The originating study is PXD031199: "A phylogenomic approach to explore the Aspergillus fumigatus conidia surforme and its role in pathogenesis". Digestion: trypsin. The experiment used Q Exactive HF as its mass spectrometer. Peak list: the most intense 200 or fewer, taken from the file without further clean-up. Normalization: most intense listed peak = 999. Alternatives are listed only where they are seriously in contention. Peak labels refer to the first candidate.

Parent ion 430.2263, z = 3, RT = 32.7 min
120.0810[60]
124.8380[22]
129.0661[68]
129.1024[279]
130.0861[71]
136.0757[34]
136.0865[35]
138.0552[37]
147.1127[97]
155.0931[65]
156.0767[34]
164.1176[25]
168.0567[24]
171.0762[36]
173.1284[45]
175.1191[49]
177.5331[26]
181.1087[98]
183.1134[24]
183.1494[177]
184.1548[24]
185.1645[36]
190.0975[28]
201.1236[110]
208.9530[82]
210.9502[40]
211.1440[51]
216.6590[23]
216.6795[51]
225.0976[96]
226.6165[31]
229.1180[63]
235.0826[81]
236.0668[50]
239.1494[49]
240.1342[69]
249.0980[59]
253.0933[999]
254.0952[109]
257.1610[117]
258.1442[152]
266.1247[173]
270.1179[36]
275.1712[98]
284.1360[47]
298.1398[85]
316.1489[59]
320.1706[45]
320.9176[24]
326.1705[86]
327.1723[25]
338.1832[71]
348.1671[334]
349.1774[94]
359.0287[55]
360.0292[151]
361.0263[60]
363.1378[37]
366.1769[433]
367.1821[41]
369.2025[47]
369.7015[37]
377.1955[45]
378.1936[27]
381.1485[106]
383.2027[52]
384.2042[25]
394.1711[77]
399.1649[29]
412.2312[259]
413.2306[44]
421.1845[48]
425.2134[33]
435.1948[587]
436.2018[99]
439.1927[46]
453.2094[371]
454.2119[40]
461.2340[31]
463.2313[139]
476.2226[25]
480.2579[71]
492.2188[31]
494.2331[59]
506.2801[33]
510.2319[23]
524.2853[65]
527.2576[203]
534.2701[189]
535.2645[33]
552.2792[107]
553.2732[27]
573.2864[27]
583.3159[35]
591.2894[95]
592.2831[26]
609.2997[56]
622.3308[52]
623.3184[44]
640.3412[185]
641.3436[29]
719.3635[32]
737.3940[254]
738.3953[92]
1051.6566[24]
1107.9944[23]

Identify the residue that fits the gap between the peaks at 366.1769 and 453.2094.
A difference of 87.0325 is observed; it matches serine (S), residue mass 87.0320.

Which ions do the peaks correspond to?
129.1024 = y1-H2O; 130.0861 = y1-NH3; 147.1127 = y1; 173.1284 = internal IS-CO; 183.1134 = internal IS-H2O; 183.1494 = internal PL-CO; 184.1548 = internal PL-CO+i; 201.1236 = internal IS; 211.1440 = internal PL; 225.0976 = a2; 229.1180 = internal DI; 235.0826 = b2-H2O; 253.0933 = b2; 254.0952 = b2+i; 257.1610 = y2-H2O; 258.1442 = y2-NH3; 266.1247 = internal HQ; 275.1712 = y2; 298.1398 = internal DIS-H2O; 316.1489 = internal DIS; 326.1705 = internal PLD; 327.1723 = internal PLD+i; 338.1832 = a3; 348.1671 = b3-H2O; 366.1769 = b3; 367.1821 = b3+i; 369.2025 = y6^2; 369.7015 = y6^2+i; 412.2312 = y3; 413.2306 = y3+i; 425.2134 = a4; 435.1948 = b4-H2O; 436.2018 = b4-H2O+i; 453.2094 = b4; 454.2119 = b4+i; 463.2313 = internal PLDH; 494.2331 = internal LDHQ; 510.2319 = y4-NH3; 524.2853 = a5; 527.2576 = y4; 534.2701 = b5-H2O; 552.2792 = b5; 591.2894 = internal PLDHQ; 622.3308 = y5-H2O; 623.3184 = y5-NH3; 640.3412 = y5; 641.3436 = y5+i; 737.3940 = y6; 738.3953 = y6+i

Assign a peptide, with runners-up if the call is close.
HDISVPLDHQK
Reliability: very high, 99%

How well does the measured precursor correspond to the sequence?
Calculated m/z: 430.2263; error: -0.1 ppm.